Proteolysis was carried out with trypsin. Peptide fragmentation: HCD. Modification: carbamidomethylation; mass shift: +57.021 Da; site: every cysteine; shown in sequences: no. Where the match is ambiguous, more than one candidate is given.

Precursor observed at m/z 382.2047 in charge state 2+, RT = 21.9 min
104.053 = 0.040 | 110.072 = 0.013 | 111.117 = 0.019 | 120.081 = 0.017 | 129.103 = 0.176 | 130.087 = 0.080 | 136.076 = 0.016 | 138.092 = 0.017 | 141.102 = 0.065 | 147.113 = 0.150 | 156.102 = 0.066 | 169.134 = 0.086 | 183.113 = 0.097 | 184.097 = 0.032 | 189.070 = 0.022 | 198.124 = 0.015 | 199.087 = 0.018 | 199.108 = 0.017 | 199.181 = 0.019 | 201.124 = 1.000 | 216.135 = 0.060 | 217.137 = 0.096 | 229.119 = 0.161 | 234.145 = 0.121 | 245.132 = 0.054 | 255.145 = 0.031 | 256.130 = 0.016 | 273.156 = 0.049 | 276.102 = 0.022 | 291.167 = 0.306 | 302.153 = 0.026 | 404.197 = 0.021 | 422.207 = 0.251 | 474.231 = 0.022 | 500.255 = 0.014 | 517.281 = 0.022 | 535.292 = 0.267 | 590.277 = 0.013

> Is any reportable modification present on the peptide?
No.

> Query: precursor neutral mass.
A neutral mass of 762.395 Da follows from (m/z − 1.00728) × 2.

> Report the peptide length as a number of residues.
The peptide is 7 residues long.

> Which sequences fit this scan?
DLLMGSK - 99%

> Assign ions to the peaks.
m/z 147.11: y1
m/z 234.15: y2
m/z 291.17: y3
m/z 422.21: y4
m/z 535.29: y5
m/z 229.12: b2
m/z 129.10: y1-H2O
m/z 130.09: y1-NH3
m/z 216.14: y2-H2O
m/z 273.16: y3-H2O
m/z 404.20: y4-H2O
m/z 517.28: y5-H2O
m/z 201.12: a2
m/z 189.07: int MG
m/z 217.14: int LM-CO
m/z 245.13: int LM
m/z 276.10: int MGS
m/z 302.15: int LMG
m/z 104.05: immonium M

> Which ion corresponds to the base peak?
The ion observed at m/z 201.124 is a2. It represents the first 2 residues (DL), charge 1+, minus CO.

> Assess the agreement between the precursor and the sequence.
We calculate m/z 382.2046, so the error is +0.4 ppm.

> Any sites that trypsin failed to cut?
No site was missed.